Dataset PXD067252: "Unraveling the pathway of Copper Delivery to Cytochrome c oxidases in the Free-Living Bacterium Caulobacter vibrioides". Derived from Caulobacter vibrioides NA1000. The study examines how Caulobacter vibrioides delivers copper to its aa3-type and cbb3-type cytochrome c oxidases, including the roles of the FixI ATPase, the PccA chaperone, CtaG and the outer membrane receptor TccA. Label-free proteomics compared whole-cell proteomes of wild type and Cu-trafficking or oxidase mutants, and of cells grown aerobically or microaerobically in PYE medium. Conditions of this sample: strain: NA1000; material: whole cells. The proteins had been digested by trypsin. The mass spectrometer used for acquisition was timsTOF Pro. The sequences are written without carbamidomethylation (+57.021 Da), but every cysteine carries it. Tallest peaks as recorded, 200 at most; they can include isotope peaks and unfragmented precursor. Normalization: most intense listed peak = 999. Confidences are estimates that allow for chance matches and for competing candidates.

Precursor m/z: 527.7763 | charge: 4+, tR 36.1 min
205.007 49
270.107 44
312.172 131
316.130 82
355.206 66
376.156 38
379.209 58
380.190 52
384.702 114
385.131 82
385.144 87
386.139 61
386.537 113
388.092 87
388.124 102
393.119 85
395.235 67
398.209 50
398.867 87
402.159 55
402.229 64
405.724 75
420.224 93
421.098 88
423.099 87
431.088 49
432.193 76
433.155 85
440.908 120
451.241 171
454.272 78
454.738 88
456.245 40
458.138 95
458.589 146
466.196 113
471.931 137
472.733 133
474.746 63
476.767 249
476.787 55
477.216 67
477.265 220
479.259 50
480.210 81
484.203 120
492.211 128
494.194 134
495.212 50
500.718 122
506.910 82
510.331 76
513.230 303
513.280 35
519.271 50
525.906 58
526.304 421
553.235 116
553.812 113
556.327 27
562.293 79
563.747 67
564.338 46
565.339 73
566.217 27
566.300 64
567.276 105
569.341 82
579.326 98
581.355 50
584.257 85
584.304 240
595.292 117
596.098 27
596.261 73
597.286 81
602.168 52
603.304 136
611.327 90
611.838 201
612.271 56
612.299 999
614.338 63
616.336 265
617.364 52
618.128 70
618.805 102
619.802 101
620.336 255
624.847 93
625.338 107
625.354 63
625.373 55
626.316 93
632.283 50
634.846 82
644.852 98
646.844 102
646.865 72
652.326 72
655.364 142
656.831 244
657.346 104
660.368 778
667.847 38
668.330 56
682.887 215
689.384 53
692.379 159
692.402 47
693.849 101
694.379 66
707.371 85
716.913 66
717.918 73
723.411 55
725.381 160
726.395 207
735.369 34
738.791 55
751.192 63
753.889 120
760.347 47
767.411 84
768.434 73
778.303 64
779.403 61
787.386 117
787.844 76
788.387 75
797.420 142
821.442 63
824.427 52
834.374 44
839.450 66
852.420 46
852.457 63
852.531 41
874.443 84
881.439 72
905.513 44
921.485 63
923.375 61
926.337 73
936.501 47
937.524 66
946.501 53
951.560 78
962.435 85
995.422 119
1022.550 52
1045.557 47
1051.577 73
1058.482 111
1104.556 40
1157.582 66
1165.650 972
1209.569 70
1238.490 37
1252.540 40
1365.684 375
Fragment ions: 581.355: y4, 839.450: y6 +EE, 420.224: y6++, 476.767: y7++ +I, 1165.650: y9 +NV, 656.831: y10++ +M(ox), 398.209: b4, 513.230: b5 +D, 612.299: b6 +V, 725.381: b7 +L, 564.338: y4-NH3, 692.402: y5-H2O, 821.442: y6-H2O, 624.847: y10-CH4SO++, 1365.684: y11-H2O, 380.190: b4-H2O, 495.212: b5-H2O, 707.371: b7-H2O, 779.403: b8-NH3, 626.316: b12-H2O++, 584.304: a6, 270.107: int(PDG), 432.193: int(AM(ox)NV), 456.245: int(NVIE), 484.203: int(PDGDV), 597.286: int(PDGDVL), 477.265: y7++ isotope, 625.354: y10-CH4SO++ isotope
Top hit: KPDGDVLAM(ox)NVIEEIHRR
P(correct): 90%
Mods: oxidation on M9
Molecular formula: C89H150N28O29S
Intensity explained: 29%
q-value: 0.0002
Protein: Fructose-1,6-bisphosphate aldolase (CCNA_03360, A0A0H3CBD8)
Organism: Caulobacter vibrioides
Neutral mass: 2107.076 Da